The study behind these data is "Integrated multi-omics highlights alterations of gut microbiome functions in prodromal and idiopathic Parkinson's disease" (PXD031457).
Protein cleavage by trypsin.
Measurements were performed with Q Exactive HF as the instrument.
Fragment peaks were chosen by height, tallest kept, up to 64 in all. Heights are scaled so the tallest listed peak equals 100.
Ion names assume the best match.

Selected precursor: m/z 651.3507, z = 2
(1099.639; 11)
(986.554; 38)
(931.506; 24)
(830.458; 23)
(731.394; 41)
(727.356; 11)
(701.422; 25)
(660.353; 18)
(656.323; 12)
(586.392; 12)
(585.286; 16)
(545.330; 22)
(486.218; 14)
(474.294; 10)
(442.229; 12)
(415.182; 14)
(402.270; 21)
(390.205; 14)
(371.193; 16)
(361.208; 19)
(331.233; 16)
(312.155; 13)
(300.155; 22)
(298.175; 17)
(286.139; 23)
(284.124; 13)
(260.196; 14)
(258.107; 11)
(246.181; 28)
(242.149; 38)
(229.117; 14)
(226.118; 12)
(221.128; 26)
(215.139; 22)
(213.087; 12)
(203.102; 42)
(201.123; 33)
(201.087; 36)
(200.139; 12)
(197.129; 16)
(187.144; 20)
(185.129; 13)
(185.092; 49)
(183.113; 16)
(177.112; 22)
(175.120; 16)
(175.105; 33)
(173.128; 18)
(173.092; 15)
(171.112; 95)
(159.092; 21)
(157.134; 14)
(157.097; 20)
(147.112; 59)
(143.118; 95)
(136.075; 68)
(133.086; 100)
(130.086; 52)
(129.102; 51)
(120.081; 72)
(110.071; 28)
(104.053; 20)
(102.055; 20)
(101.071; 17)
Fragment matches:
- 147.112: y1 +K
- 246.181: y2 +V
- 361.208: y3 +D
- 474.294: y4 +L
- 545.330: y5 +A
- 660.353: y6 +D
- 731.394: y7 +A
- 830.458: y8 +V
- 931.506: y9 +T
- 171.112: b2 +GL
- 242.149: b3 +A
- 371.193: b4 +E
- 129.102: y1-H2O
- 130.086: y1-NH3
- 143.118: a2
- 258.107: int(ADA)
- 286.139: int(VAD)
- 300.155: int(DAL)
- 415.182: int(DALD)
- 102.055: immonium E
ID: GLAETVADALDVK
Confidence: 99%
Modifications: none | Molecular formula: C56H96N14O21 | Error: -0.5 ppm | Share of listed intensity explained: 40% | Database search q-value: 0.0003 | Neutral mass: 1300.687 Da